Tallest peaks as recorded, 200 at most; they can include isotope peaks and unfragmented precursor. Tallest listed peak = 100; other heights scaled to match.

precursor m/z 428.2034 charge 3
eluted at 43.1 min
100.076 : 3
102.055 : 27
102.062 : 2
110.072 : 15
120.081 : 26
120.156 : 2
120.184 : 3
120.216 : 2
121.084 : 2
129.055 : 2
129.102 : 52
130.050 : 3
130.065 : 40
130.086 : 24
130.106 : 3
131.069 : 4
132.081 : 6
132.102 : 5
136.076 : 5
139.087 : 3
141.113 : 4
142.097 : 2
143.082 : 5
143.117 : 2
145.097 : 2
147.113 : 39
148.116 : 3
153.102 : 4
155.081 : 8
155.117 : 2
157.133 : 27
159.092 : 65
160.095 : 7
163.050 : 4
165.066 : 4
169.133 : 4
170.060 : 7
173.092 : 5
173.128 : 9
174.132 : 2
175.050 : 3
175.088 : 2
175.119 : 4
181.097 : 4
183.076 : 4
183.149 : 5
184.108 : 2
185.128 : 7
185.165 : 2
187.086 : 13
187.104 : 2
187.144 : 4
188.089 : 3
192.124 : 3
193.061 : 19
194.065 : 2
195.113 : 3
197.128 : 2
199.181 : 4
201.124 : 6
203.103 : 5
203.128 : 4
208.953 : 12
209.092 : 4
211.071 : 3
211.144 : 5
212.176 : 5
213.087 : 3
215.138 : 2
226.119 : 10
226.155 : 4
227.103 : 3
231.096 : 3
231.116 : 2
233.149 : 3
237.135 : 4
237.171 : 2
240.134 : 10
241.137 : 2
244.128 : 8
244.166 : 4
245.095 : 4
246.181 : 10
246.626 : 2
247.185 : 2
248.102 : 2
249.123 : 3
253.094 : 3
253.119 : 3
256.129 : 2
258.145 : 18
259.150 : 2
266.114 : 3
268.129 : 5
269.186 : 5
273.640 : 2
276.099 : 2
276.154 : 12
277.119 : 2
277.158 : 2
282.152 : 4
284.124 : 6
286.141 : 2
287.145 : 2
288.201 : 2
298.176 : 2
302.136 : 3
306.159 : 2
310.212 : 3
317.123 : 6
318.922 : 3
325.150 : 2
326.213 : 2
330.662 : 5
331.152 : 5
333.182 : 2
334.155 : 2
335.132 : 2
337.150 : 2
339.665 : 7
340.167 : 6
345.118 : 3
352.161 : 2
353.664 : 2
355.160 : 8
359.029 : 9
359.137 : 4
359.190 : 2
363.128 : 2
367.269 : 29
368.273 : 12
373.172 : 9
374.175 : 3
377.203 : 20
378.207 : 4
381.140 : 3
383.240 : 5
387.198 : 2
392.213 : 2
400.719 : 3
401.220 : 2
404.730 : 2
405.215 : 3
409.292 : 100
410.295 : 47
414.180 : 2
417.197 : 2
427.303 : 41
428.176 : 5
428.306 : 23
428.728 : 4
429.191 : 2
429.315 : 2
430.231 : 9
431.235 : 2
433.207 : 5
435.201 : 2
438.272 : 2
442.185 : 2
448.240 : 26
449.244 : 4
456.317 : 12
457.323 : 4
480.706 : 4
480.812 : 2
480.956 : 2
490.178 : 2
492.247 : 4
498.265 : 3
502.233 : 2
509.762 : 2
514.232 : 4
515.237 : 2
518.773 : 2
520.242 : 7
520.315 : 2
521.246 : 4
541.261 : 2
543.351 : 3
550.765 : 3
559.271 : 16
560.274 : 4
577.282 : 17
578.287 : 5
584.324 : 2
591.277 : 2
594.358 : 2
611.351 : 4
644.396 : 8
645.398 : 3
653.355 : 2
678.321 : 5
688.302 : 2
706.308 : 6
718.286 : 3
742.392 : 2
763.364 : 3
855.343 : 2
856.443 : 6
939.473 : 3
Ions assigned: 147.113 = y1 +K; 276.154 = y2 +E; 377.203 = y3 +T; 448.240 = y4 +A; 577.282 = y5 +E; 763.364 = y6 +W; 244.128 = b2 +DK; 373.172 = b3 +E; 187.086 = b3^2+; 520.242 = b4 +F; 353.664 = b5^2+ +W; 129.102 = y1-H2O; 130.086 = y1-NH3; 258.145 = y2-H2O; 359.190 = y3-H2O; 430.231 = y4-H2O; 559.271 = y5-H2O; 226.119 = b2-H2O; 227.103 = b2-NH3; 355.160 = b3-H2O; 502.233 = b4-H2O; 688.302 = b5-H2O; 492.247 = a4; 284.124 = internal EAT-H2O; 302.136 = internal EAT; 405.215 = internal KEF; 102.055 = E immonium; 120.081 = F immonium; 159.092 = W immonium; 148.116 = y1 isotope; 160.095 = W immonium isotope; 259.150 = y2-H2O isotope; 277.158 = y2 isotope; 374.175 = b3 isotope; 378.207 = y3 isotope; 431.235 = y4-H2O isotope; 449.244 = y4 isotope; 521.246 = b4 isotope; 560.274 = y5-H2O isotope; 578.287 = y5 isotope
Candidates, best first:
1. DKEFWEATEK (99%)
Theoretical neutral mass: 1281.5877 Da
Explained intensity: 35%
Protein: Eukaryotic translation initiation factor 3 subunit A (eIF3a, Q9VN25)
Measured neutral mass: 1281.588 Da

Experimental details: The sample was sourced from Drosophila melanogaster. Digestion was done with trypsin. Fragmentation was carried out by HCD, with Q Exactive as the instrument.